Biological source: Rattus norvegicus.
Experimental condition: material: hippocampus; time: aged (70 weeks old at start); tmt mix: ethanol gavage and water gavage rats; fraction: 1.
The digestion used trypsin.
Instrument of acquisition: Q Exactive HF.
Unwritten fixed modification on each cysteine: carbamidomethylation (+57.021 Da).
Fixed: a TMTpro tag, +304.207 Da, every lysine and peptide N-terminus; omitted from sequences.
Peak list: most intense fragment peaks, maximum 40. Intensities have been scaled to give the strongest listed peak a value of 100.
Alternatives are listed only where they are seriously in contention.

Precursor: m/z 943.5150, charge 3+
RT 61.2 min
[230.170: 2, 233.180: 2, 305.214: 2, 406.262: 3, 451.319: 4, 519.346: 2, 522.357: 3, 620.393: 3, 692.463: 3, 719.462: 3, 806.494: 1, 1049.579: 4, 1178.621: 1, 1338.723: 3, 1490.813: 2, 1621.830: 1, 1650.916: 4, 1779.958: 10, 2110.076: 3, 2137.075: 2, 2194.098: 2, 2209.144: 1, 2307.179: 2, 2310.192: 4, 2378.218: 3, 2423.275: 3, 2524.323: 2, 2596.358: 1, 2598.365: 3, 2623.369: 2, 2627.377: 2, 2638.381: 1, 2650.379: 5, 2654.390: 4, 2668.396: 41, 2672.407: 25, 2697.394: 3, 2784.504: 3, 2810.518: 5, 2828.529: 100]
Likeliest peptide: TITVSQDEGVRPSTTMEGLAK
Match confidence: 0.99
Mods: only the fixed ones
Molecular formula: C108[13C]14H208N28[15N]4O41S
Theoretical neutral mass: 2827.5247 Da
Precursor mass error: -0.5 ppm
Matched intensity: 62%
Cleavages seen: 12 of 20
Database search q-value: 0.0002
Interpreted peaks: prec 2828.53, y14 1779.96, b7 1049.58, y13 1650.92, y1 451.32, y19 2310.19, b1 406.26, y17 2110.08, b20 2378.22, b4 719.46, y4 692.46, b3 620.39, y10 1338.72, y20 2423.28, y2 522.36, b2 519.35, b17 2137.08, b11 1490.81, b19 2307.18, intact tag 305.21, b18 2194.10, y18 2209.14, b8 1178.62, b5 806.49